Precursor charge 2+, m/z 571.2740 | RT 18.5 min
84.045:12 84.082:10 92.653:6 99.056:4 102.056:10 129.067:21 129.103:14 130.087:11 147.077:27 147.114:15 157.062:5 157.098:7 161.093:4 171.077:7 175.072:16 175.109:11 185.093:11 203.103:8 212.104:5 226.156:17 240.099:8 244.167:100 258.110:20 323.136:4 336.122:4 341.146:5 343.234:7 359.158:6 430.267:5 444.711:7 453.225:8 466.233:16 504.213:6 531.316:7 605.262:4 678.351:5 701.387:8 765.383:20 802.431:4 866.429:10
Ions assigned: 147.11 is y1; 244.17 is y2; 343.23 is y3; 430.27 is y4; 531.32 is y5; 678.35 is y6; 765.38 is y7; 866.43 is y8; 175.07 is b2; 129.10 is y1-H2O; 130.09 is y1-NH3; 226.16 is y2-H2O; 701.39 is y7-CH4SO; 802.43 is y8-CH4SO; 157.06 is b2-H2O; 258.11 is b3-H2O; 359.16 is b4-H2O; 147.08 is a2; 175.11 is int TT-CO; 185.09 is int TT-H2O; 203.10 is int TT; 336.12 is int TSM[+15.9949]; 84.08 is imm(K-NH3)
Leading candidate: SSTTSM[+15.9949]TSVPK (confidence 90%)
Formula: C45H80N12O20S; Calculated monoisotopic mass: 1140.5333 Da; Error: +0.2 ppm; Share of listed intensity explained: 72%; Precursor neutral mass: 1140.533 Da

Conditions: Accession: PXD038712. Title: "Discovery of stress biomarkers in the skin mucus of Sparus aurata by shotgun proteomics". The sample material stems from Sparus aurata. The sample: material: skin mucus; treatment: hypoxia. Cleaved with trypsin. Data were collected on Q Exactive.